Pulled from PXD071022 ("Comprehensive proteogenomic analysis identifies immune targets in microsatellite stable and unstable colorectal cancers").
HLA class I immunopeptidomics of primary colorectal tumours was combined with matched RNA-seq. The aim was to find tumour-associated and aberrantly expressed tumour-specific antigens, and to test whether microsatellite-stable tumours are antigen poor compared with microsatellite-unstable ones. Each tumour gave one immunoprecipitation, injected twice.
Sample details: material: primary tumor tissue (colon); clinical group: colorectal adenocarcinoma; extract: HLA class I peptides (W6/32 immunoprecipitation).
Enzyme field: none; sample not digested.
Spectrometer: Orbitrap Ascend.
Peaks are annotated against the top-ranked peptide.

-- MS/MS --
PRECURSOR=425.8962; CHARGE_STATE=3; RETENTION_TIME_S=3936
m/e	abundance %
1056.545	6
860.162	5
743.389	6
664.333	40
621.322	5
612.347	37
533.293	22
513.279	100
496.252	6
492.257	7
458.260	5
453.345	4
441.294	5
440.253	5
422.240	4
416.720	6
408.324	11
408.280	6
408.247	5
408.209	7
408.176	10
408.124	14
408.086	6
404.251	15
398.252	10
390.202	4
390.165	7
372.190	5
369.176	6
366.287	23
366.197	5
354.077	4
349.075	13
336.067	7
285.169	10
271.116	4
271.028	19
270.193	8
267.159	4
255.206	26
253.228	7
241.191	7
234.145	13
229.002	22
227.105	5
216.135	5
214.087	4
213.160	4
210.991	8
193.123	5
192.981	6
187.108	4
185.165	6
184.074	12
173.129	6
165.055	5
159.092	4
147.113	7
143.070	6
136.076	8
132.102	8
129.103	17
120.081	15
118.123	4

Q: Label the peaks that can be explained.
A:
| m/z | ion |
|---|---|
| 147.11 | y1 +K |
| 234.15 | y2 +S |
| 404.25 | y4 +GL |
| 533.29 | y5 +E |
| 664.33 | y6 +M |
| 270.19 | b2 +RI |
| 398.25 | b3 +Q |
| 513.28 | b4 +D |
| 612.35 | b5 +V |
| 743.39 | b6 +M |
| 129.10 | y1-H2O |
| 216.14 | y2-H2O |
| 496.25 | b4-NH3 |

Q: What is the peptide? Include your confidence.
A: RIQDVMEGLSK (0.99)

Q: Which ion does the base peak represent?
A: At m/z 513.279: b4, corresponding to the first 4 residues (RIQD), charge 1+.

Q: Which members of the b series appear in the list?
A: b2, b3, b4, b5 and b6.

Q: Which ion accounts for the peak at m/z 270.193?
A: The m/z 270.193 peak is b2, meaning the first 2 residues (RI), charge 1+.